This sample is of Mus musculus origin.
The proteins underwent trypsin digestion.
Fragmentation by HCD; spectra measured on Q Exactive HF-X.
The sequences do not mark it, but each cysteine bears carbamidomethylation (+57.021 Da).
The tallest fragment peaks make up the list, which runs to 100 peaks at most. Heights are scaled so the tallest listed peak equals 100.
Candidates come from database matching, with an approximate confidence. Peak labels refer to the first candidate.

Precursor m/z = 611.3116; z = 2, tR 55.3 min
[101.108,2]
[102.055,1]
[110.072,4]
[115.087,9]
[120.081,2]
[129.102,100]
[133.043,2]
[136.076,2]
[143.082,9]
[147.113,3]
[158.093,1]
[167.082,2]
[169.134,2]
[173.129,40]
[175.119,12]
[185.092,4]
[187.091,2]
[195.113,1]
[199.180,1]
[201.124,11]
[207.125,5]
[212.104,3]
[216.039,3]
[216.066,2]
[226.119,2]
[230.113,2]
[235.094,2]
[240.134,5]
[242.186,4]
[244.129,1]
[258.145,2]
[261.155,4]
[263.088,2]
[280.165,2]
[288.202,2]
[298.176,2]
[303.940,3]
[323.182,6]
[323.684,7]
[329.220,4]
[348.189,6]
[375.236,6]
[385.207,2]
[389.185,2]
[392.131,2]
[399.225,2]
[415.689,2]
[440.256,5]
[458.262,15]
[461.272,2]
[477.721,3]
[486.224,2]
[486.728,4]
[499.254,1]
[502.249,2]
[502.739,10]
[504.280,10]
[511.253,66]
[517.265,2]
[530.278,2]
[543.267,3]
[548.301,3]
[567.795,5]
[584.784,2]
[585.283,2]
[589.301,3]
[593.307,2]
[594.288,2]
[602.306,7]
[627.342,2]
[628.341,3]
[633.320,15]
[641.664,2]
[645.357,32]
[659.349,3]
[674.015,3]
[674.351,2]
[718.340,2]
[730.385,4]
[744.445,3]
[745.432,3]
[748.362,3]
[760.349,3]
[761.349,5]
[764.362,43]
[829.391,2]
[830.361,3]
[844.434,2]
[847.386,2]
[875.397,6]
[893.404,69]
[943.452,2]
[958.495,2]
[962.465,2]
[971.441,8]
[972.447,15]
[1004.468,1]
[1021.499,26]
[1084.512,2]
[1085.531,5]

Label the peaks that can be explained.
101.108,imm. K
102.055,imm. E
158.093,y1-NH3
173.129,a2
175.119,y1
201.124,b2
240.134,int(KE-H2O)
242.186,int(LK)
258.145,int(KE)
288.202,y2
329.220,b3
375.236,y3
389.185,int(KEM)
440.256,b4-H2O
458.262,b4
502.249,y8-H2O 2+
502.739,y8-NH3 2+
504.280,y4
511.253,y8 2+
567.795,y9 2+
589.301,b5
602.306,precursor-H2O 2+
633.320,y5
718.340,b6
764.362,y6
830.361,b7-NH3
847.386,b7
875.397,y7-H2O
893.404,y7
1004.468,y8-NH3
1021.499,y8

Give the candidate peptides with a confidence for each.
SLKEMEESIR (very strong, 99%)
Probably mixed in: AASGTKEDPNLVPSISNK/3 at m/z 609.99, with b2 143.082, y1 147.113, b3 230.113, y2 261.155, y3 348.189, y4 461.272, y5 548.301, y6 645.357, b8 760.349, b10 971.441